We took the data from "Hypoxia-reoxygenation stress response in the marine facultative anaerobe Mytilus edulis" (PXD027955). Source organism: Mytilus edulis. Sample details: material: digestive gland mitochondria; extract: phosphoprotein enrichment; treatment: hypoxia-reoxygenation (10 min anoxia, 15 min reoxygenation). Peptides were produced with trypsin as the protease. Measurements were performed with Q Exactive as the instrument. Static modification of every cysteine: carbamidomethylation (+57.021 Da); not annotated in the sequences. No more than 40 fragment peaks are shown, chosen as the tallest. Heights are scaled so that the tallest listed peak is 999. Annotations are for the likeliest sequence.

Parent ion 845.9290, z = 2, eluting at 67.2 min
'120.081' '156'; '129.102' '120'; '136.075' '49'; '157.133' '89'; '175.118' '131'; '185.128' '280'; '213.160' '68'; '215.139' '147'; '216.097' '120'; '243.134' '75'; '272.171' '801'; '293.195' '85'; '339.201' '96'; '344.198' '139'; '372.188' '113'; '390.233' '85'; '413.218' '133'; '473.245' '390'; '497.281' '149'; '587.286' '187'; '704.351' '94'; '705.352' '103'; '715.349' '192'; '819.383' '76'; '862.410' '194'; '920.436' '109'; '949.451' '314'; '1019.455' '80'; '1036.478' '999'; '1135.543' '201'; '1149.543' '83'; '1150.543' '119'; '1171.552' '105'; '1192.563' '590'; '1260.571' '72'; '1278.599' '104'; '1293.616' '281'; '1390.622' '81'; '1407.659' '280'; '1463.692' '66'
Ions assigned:
- 175.12: y1
- 473.25: y5
- 587.29: y6
- 715.35: y7
- 862.41: y8
- 949.45: y9
- 1036.48: y10
- 1135.54: y11
- 1192.56: y12
- 1293.62: y13
- 1407.66: y14
- 185.13: b2
- 1019.46: y10-NH3
- 1390.62: y14-NH3
- 157.13: a2
- 216.10: internal-NT
- 372.19: internal-VNTG
- 120.08: imm F
Proposed peptide: IAVNTGVSSFQNPGGSR, probability 0.99
Modifications: none | Elemental formula: C71H115N23O25 | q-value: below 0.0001 | Source protein: ADAM17 (MEDL_63361, A0A8S3VAE9) | Position in protein: 298-314 | Measured neutral mass: 1689.843 Da